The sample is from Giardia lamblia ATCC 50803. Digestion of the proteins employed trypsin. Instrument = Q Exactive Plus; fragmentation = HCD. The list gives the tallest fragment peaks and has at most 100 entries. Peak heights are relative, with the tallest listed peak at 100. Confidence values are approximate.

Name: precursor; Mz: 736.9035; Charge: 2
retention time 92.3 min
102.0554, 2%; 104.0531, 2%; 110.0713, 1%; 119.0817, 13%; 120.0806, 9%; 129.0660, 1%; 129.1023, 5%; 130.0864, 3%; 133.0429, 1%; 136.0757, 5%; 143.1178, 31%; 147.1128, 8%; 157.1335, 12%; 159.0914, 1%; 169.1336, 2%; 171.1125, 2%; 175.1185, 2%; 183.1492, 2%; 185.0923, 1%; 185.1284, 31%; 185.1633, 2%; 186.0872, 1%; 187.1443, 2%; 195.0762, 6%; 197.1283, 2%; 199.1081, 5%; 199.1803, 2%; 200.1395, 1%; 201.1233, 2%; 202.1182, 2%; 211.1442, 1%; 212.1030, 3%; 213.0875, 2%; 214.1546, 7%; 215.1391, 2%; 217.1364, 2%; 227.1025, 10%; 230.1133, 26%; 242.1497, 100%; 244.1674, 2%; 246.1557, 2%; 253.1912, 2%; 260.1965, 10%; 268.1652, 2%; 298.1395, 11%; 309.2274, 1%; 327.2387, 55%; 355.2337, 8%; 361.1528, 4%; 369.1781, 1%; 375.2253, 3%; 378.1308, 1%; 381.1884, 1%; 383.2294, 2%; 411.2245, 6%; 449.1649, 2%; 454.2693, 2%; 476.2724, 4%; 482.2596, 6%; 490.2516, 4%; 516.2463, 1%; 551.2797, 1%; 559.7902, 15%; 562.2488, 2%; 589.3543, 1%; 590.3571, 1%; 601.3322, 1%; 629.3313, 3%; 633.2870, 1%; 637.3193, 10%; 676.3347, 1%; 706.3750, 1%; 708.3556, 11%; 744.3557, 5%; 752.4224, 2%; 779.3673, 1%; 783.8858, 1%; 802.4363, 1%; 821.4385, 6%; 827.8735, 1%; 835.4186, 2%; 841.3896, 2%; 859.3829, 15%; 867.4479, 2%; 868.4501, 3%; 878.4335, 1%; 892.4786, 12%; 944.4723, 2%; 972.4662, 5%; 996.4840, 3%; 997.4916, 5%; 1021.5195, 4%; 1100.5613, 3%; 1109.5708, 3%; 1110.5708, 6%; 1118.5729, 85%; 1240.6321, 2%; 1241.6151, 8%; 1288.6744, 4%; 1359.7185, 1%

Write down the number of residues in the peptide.
The peptide has 14 residues.

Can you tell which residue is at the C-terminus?
K, that is, lysine.

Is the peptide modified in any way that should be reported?
No modification to report.

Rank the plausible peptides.
1. IAGIPEALAFDDIK	very high

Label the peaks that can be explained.
immonium E	102.0554
immonium F	120.0806
int AG	129.0660
y1-H2O+	129.1023
y1-NH3+	130.0864
int GI-CO	143.1178
y1+	147.1128
a2+	157.1335
int GI	171.1125
int IP-CO	183.1492
b2+	185.1284
int PE-CO	199.1081
int IP	211.1442
a3+	214.1546
int PE	227.1025
b3+	242.1497
y2+	260.1965
int GIP	268.1652
int PEA	298.1395
a4+	327.2387
b4+	355.2337
y3+	375.2253
int FDD	378.1308
y7++	411.2245
int AFDD	449.1649
int PEALA	482.2596
y4+	490.2516
y10-NH3++	551.2797
y10++	559.7902
int PEALAF	629.3313
y5+	637.3193
y6+	708.3556
y7+	821.4385
y8+	892.4786
y9+	1021.5195
y10-H2O+	1100.5613
y10+	1118.5729
y12+	1288.6744
y13+	1359.7185

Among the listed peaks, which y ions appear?
y1, y2, y3, y4, y5, y6, y7, y8, y9, y10, y12 and y13.

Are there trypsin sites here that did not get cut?
None were missed.

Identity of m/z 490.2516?
The peak at m/z 490.2516 comes from y4+, that is, the last 4 residues (DDIK), charge 1+.